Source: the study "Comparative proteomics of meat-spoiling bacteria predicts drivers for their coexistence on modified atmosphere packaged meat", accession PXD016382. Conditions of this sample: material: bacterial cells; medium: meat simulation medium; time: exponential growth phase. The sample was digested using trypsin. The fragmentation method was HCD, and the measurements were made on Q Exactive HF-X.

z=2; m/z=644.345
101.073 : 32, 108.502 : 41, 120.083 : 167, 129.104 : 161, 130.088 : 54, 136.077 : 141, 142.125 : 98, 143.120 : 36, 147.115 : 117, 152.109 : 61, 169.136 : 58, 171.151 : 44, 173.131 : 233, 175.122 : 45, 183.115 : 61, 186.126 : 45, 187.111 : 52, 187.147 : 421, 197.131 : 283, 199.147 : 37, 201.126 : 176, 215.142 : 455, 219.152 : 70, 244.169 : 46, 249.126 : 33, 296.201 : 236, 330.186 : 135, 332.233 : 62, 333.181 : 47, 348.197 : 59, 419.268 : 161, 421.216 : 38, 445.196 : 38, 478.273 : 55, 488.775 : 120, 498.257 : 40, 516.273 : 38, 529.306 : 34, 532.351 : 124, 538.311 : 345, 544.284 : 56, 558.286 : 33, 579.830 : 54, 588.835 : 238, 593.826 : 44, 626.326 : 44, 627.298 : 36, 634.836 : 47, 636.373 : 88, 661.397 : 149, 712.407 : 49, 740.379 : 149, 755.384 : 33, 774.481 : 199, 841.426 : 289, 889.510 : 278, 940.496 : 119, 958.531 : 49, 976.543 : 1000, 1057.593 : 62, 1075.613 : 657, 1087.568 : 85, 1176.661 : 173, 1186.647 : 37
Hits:
* VTFVTGEEHIR 0.99
Modified residues: none
Chemical formula: C57H90N16O18
Explained intensity: 19%
Backbone bonds with an ion: 5 of 10
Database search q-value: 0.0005
Termini: one end was not made by the enzyme
Peak identities: 175.122 = y1; 740.379 = y6; 841.426 = y7; 421.216 = y7²⁺; 940.496 = y8; 1087.568 = y9; 544.284 = y9²⁺; 201.126 = b2; 348.197 = b3; 183.115 = b2-H2O; 330.186 = b3-H2O; 173.131 = a2; 120.083 = imm(F)